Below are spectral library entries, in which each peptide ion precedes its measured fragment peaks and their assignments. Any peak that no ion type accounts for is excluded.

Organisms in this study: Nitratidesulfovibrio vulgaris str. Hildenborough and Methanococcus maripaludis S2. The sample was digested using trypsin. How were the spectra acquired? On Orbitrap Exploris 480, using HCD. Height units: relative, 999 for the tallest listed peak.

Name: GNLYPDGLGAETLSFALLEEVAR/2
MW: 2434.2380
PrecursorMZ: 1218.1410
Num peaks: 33
120.081 100 imm F
136.076 90 imm Y
172.072 407 b2
175.120 137 y1
246.157 74 y2
257.162 196 a3
270.109 131 int(PDG)
285.157 999 b3
383.194 117 int(PDGL)
420.226 128 a4
448.223 95 b4
474.272 101 y4
511.253 76 int(PDGLGA)
603.310 159 y5
716.397 168 y6
813.382 88 b8-NH3
829.481 137 y7
900.515 176 y8
985.515 121 y19-H2O^2
994.526 565 y19^2
995.028 762 y19^2 13C
1076.071 138 y20^2
1134.621 386 y10
1189.597 76 y22^2
1209.622 63 prec-NH3^2
1247.704 160 y11
1348.747 250 y12
1477.785 169 y13
1478.796 182 y13 13C
1548.824 99 y14
1605.860 424 y15
1775.977 79 y17
1988.050 251 y19
Assignment confidence: very high

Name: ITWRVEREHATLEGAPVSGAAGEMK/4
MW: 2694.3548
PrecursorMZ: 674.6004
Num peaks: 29
102.056 22 imm E
104.053 34 imm M
129.103 76 y1-H2O
147.113 37 y1
197.129 86 b2-H2O
215.140 56 b2
243.136 25 int(LE)
278.155 45 y2
284.161 37 int(PVS)
464.218 58 y4
464.733 35 y10-H2O^2
473.738 204 y10^2
535.256 77 y5
541.294 22 b13^3
560.297 140 b14^3
583.972 36 b15^3
606.294 52 y6
663.317 156 y7
690.367 50 b11^2
746.912 29 b12^2
750.349 473 y8
811.430 64 b13^2
831.428 33 b14-NH3^2
839.941 373 b14^2
849.418 105 y9
866.456 46 b15-H2O^2
875.461 999 b15^2
946.470 119 y10
973.521 71 b17^2
Assignment confidence: very high

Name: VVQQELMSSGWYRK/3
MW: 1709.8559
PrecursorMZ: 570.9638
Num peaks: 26
101.071 196 imm Q
102.056 175 imm E
104.053 191 imm M
129.103 951 y1-H2O
136.076 330 imm Y
159.092 587 imm W
171.150 783 a2
199.145 233 b2
228.136 140 int(VQ)
442.227 137 y7^2
507.746 165 y8^2
564.293 164 y9^2
628.813 124 y10^2
683.834 196 y11-H2O^2
684.326 424 y11-NH3^2
692.844 211 y11^2
709.380 217 y5
747.866 541 y12-H2O^2
748.361 999 y12-NH3^2
756.869 247 y12^2
796.412 305 y6
806.406 195 y13^2
883.444 609 y7
1014.490 364 y8
1127.588 172 y9
1256.620 214 y10
Assignment confidence: very high

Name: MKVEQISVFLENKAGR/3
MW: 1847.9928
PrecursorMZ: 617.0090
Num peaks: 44
101.072 143 imm Q
104.053 247 imm M
120.081 654 imm F
173.130 88 int(IS-CO)
175.119 113 y1
201.125 152 int(IS)
219.150 334 int(VF-CO)
229.120 138 int(VE)
230.114 150 int(EQ-CO)
232.142 82 y2
247.146 229 int(VF)
258.111 200 int(EQ)
260.144 389 b2
273.164 109 y5^2
303.179 266 y3
341.203 85 b3-H2O
357.178 419 int(VEQ)
359.214 326 b3
394.228 119 y7^2
399.714 84 b7-H2O^2
431.275 150 y4
467.761 278 y8^2
545.318 532 y5
560.812 287 y10^2
573.329 353 y15^3
611.336 106 prec-NH3^3
657.342 95 y6-NH3
672.873 236 y12-NH3^2
674.361 800 y6
681.386 316 y12^2
729.399 86 b6
736.903 197 y13-H2O^2
745.905 609 y13^2
787.443 662 y7
795.439 979 y14^2
798.428 95 b7-H2O
816.433 159 b7
859.489 241 y15^2
915.500 252 b8
934.516 999 y8
1033.581 371 y9
1062.573 182 b9
1120.617 821 y10
1233.699 218 y11
Assignment confidence: very high